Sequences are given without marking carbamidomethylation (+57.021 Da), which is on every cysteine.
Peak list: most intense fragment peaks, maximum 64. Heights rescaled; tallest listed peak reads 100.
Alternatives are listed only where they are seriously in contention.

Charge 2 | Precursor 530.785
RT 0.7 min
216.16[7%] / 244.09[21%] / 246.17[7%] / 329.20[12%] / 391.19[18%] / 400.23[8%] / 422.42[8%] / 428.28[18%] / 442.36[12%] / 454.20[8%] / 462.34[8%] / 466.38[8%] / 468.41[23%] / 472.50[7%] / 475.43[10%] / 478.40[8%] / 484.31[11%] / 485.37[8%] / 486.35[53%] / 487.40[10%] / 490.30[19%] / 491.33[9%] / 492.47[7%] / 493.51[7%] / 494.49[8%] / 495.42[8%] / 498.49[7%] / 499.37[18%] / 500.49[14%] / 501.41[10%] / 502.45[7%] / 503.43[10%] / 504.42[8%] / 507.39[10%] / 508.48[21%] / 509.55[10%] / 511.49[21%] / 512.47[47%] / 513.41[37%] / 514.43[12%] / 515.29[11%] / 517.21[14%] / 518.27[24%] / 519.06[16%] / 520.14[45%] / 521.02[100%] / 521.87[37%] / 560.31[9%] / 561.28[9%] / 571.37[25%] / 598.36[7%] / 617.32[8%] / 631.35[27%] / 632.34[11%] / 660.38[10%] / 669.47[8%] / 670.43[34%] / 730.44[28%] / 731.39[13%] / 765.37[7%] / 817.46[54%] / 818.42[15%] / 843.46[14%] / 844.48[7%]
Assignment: DQFVEPVVK
Estimated probability: 99%
Elemental formula: C49H77N11O15 | Calculated monoisotopic mass: 1059.5601 Da
Fragment assignments: y7+ 817.46; y6+ 670.43; y5+ 571.37; b2+ 244.09; b4+ 490.30; b3+ 391.19; y7+ isotope 818.42; y4+ 442.36; a2+ 216.16; y2+ 246.17

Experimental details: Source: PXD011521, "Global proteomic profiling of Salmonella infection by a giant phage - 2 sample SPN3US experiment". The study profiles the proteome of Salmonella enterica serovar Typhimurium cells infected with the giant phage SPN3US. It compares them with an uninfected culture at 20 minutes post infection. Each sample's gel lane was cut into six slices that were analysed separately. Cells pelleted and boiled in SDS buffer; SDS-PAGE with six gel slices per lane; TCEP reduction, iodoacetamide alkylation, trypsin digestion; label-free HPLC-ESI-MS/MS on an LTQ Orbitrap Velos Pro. The sample was digested using trypsin. Spectra were acquired on LTQ Orbitrap Velos. Expect fragment mass errors of up to 0.5 m/z.